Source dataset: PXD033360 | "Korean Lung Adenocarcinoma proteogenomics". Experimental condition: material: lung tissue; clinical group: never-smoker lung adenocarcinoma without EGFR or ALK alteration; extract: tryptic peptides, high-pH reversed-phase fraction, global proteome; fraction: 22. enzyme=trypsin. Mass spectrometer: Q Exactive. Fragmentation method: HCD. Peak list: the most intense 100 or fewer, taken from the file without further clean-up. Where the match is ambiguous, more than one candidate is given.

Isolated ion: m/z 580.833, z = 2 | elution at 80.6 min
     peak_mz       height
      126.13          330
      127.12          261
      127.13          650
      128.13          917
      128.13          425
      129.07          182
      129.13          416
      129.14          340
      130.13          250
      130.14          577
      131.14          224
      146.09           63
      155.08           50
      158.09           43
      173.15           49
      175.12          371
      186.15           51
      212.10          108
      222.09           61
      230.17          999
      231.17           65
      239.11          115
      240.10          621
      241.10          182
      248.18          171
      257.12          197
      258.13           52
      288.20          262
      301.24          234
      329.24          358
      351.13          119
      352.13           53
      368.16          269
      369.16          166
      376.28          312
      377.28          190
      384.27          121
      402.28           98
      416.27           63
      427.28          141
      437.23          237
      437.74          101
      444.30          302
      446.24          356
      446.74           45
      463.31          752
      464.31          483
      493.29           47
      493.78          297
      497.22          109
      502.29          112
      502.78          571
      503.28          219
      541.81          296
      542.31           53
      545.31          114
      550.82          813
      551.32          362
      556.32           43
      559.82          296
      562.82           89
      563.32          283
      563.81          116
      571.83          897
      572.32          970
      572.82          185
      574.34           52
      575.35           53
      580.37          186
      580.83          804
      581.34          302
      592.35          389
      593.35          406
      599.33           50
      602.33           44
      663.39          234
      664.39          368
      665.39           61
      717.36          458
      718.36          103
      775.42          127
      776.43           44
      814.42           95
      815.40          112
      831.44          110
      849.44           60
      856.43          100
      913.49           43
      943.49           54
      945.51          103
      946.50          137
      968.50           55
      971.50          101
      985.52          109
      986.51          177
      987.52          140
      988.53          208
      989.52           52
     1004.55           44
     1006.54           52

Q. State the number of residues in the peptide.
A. Peptide length = 8 residues.

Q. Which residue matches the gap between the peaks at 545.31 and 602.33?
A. A difference of 57.02 is observed; it matches glycine (G), residue mass 57.02.

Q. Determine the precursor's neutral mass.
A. 1159.651 Da, calculated as (m/z − 1.00728) × 2.

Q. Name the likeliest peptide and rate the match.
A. [TMT6plex]-VSEGDRLR [firm]

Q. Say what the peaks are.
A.
ion	m/z
tag reporter	126.13
tag reporter	127.12
tag reporter	127.13
tag reporter	128.13
tag reporter	128.13
tag reporter	129.13
tag reporter	129.14
tag reporter	130.13
tag reporter	130.14
tag reporter	131.14
y1-NH3+	158.09
y1+	175.12
intact tag	230.17
intact tag isotope	231.17
y2+	288.20
a1+	301.24
b1+	329.24
b2+	416.27
y3-NH3+	427.28
b6++	437.23
b6++ isotope	437.74
y3+	444.30
b7++	493.78
b3+	545.31
precursor-H2O++	571.83
precursor-NH3++	572.32
precursor-NH3++ isotope	572.82
a4+	574.34
precursor++	580.83
precursor++ isotope	581.34
y5-NH3+	599.33
b4+	602.33
b5+	717.36
b5+ isotope	718.36
y7-H2O+	814.42
y7-NH3+	815.40
b6-NH3+	856.43

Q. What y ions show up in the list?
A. y1, y2 and y3.

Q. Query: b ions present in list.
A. b1, b2, b3, b4, b5, b6 and b7.

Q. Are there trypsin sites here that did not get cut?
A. 1 (after R6).